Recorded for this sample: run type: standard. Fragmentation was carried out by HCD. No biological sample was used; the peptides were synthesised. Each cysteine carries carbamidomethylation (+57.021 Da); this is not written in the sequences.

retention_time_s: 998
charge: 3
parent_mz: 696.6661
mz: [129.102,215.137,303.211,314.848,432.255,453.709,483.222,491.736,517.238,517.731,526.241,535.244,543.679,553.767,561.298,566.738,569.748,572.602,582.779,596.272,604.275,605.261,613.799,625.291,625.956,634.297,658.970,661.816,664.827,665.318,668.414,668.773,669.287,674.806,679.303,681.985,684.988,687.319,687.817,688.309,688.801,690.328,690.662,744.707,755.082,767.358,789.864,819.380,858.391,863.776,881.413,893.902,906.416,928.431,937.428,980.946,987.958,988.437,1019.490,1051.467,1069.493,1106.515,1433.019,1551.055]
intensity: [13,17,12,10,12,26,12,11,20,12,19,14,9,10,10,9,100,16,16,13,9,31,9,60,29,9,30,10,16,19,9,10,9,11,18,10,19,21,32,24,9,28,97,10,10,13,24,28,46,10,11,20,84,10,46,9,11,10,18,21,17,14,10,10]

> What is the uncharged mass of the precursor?
2086.976 Da, calculated as (m/z − 1.00728) × 3.

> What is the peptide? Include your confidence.
LTSAHQENTSLSEEEERK
Confidence in the match: almost certain

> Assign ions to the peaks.
129.102 → y1-H2O
215.137 → b2
303.211 → y2
432.255 → y3
453.709 → y7^2+
483.222 → b9-NH3^2+
491.736 → b9^2+
526.241 → b10-H2O^2+
535.244 → b10^2+
553.767 → y9^2+
561.298 → y4
582.779 → b11-H2O^2+
596.272 → y15^3+
658.970 → y17^3+
690.328 → y5
690.662 → parent-H2O^3+
767.358 → b7
789.864 → y13^2+
819.380 → y6
858.391 → y14^2+
881.413 → b8
893.902 → y15^2+
906.416 → y7
928.431 → y16-H2O^2+
937.428 → y16^2+
987.958 → y17^2+
1019.490 → y8
1051.467 → b10-H2O
1069.493 → b10
1106.515 → y9